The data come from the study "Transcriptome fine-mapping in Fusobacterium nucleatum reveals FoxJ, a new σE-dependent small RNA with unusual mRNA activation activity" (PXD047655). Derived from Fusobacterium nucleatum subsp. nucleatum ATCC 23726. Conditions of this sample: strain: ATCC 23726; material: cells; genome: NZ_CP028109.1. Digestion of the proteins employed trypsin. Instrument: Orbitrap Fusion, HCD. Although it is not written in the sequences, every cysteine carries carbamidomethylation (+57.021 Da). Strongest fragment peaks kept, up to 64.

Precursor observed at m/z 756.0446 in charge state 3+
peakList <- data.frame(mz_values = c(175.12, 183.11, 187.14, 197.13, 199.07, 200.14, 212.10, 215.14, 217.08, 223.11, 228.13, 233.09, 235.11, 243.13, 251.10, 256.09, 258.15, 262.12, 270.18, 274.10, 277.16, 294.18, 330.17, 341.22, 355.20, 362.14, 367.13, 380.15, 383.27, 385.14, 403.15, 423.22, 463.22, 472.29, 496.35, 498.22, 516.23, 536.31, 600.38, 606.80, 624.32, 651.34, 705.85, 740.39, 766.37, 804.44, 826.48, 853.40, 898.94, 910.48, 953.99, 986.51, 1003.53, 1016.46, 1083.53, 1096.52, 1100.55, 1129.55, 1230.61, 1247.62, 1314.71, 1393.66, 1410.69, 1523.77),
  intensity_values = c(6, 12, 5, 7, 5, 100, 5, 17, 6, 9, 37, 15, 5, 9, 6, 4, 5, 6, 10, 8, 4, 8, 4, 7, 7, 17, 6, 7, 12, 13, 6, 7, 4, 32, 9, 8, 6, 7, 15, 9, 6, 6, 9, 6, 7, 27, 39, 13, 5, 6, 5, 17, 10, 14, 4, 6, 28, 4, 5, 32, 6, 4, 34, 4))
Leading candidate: NIIEGDTIYFNCPEKPVTR (prob. 99%)
Mods: only the fixed ones
Formula: C100H156N26O32S
Theoretical neutral mass: 2265.1100 Da
Precursor mass error: +0.9 ppm
Intensity explained: 63%
Backbone bonds with an ion: 12 of 18
Observed mass: 2265.112 Da
Stretches of unproven order: N1-I2, G5-T7, P13-E14, P16-T18
Peaks accounted for: 175.12 = y1 | 187.14 = internal TI-CO | 197.13 = internal PV | 199.07 = internal DT-H2O | 200.14 = a2 | 215.14 = internal TI | 217.08 = internal DT | 228.13 = b2 | 243.13 = internal IE | 256.09 = internal GDT-H2O | 258.15 = internal EK | 262.12 = internal FN | 274.10 = internal GDT | 277.16 = internal IY | 330.17 = internal DTI | 341.22 = b3 | 355.20 = internal PEK | 403.15 = internal EGDT | 472.29 = y4 | 600.38 = y5 | 624.32 = y10^2+ | 705.85 = y11^2+ | 826.48 = y7 | 898.94 = y15^2+ | 986.51 = y8 | 1083.53 = y9-NH3 | 1100.55 = y9 | 1230.61 = y10-NH3 | 1247.62 = y10 | 1393.66 = y11-NH3 | 1410.69 = y11 | 1523.77 = y12